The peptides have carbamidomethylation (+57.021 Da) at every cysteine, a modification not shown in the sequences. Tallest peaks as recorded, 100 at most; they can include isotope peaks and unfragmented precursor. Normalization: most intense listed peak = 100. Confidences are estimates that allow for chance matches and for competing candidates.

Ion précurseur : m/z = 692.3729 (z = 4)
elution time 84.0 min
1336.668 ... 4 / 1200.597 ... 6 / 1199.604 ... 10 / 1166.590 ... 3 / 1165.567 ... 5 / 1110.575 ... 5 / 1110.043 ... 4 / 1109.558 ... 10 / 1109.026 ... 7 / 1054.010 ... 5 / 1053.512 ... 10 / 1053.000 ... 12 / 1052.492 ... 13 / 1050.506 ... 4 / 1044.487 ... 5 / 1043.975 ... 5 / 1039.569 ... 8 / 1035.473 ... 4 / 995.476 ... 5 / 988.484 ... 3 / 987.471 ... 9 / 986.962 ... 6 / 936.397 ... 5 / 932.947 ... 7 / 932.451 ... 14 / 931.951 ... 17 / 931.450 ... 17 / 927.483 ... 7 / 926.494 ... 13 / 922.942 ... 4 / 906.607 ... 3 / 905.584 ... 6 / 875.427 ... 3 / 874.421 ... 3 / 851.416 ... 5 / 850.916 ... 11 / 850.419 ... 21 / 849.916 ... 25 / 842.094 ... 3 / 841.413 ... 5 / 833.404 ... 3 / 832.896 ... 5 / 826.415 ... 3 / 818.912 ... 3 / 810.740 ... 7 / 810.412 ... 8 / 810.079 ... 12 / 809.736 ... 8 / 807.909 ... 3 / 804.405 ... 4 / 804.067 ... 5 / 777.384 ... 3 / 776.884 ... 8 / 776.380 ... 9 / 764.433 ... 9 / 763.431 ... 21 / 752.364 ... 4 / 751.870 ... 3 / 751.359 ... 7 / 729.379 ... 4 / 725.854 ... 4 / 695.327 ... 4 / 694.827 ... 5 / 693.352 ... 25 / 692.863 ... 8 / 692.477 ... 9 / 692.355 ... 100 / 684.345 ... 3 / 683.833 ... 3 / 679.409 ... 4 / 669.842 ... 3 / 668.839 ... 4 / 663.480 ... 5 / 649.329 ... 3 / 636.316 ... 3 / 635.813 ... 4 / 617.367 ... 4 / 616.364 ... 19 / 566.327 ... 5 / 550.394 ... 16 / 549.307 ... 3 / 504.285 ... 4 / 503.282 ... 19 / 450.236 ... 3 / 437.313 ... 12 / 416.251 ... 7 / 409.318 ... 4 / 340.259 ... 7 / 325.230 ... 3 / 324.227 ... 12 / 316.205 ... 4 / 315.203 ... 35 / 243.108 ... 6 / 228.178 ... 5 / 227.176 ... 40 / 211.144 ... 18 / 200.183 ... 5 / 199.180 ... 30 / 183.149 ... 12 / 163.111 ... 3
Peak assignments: 315.203 -> y(3), 416.251 -> y(4), 503.282 -> y(5), 616.364 -> y(6), 763.431 -> y(7), 926.494 -> y(8), 1039.569 -> y(9), 1199.604 -> y(10), 1336.668 -> y(11), 668.839 -> y(11)++, 725.854 -> y(12)++, 776.380 -> y(13)++, 849.916 -> y(14)++, 931.450 -> y(15)++, 995.476 -> y(16)++, 1052.492 -> y(17)++, 1109.026 -> y(18)++, 1165.567 -> y(19)++, 809.736 -> y(20)+++, 227.176 -> b(2), 340.259 -> b(3), 437.313 -> b(4), 550.394 -> b(5), 663.480 -> b(6), 905.584 -> b(8), 841.413 -> y(14)-NH3++, 922.942 -> y(15)-NH3++, 986.962 -> y(16)-NH3++, 1043.975 -> y(17)-NH3++, 199.180 -> a(2), 409.318 -> a(4), 183.149 -> int(LP-CO), 211.144 -> int(LP), 243.108 -> int(NQ), 324.227 -> int(LLP), 566.327 -> int(PLINQ), 200.183 -> a(2) iso1, 228.178 -> b(2) iso1, 316.205 -> y(3) iso1, 325.230 -> int(LLP) iso1, 504.285 -> y(5) iso1, 617.367 -> y(6) iso1, 764.433 -> y(7) iso1, 776.884 -> y(13)++ iso1, 777.384 -> y(13)++ iso2, 850.419 -> y(14)++ iso1, 850.916 -> y(14)++ iso2, 851.416 -> y(14)++ iso3, 931.951 -> y(15)++ iso1, 932.451 -> y(15)++ iso2, 932.947 -> y(15)++ iso3, 987.471 -> y(16)-NH3++ iso1, 1053.000 -> y(17)++ iso1, 1200.597 -> y(10) iso1
Possible identities:
#1 ILLPLINQYFTNHCLYFLSTPAK 99%
Formula: C132H200N30O33S
Theoretical neutral mass: 2765.4615 Da
Cleavages seen: 19 of 22
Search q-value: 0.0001
Organism: Mus musculus
Precursor neutral mass: 2765.462 Da
Order not fixed by the main ion series: P21-K23

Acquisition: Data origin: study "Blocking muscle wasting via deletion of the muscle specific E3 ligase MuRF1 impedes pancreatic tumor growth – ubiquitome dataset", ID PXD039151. The sample analysed here came from Mus musculus. Sample details: material: tibialis anterior muscle (pooled); extract: diGly (K-ε-GG) ubiquitin remnant peptide enrichment. Digestion was done with trypsin. Which instrument and fragmentation? Orbitrap Fusion Lumos and HCD.